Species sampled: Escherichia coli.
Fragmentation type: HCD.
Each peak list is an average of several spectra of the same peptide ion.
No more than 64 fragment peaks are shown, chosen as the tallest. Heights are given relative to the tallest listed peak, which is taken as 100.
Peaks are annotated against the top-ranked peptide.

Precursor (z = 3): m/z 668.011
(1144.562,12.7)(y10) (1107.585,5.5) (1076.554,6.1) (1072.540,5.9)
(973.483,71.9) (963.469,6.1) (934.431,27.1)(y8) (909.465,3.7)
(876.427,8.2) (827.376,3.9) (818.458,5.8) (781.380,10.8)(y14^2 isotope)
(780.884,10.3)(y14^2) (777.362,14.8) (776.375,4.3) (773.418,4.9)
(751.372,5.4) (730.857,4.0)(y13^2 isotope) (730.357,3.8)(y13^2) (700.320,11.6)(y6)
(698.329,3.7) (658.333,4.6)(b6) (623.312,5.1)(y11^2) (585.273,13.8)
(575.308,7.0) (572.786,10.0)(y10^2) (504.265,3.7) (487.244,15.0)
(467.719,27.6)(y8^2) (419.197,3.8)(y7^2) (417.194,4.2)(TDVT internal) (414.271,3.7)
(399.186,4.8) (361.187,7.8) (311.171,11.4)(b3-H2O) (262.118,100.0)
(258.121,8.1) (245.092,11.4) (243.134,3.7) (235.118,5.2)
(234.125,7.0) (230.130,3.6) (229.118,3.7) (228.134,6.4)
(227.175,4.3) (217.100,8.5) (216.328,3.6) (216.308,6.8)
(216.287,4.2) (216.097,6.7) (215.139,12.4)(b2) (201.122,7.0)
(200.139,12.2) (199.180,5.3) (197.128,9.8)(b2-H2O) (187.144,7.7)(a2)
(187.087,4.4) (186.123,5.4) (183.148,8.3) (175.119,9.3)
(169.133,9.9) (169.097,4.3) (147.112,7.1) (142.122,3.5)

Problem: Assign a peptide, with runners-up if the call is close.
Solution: ITNITDVTPIPHNGC(+57.02)RPP - very high, 99%

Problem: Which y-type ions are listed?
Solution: y6, y7, y8, y10, y11, y13 and y14.

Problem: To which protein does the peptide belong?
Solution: Small ribosomal subunit protein uS11 (rpsK, P0A7R9), residues 107 to 124.

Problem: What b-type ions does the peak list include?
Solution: b2 and b6.

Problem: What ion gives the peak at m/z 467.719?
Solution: At m/z 467.719 the ion is y8^2, which denotes the last 8 residues (PHNGCRPP), charge 2+.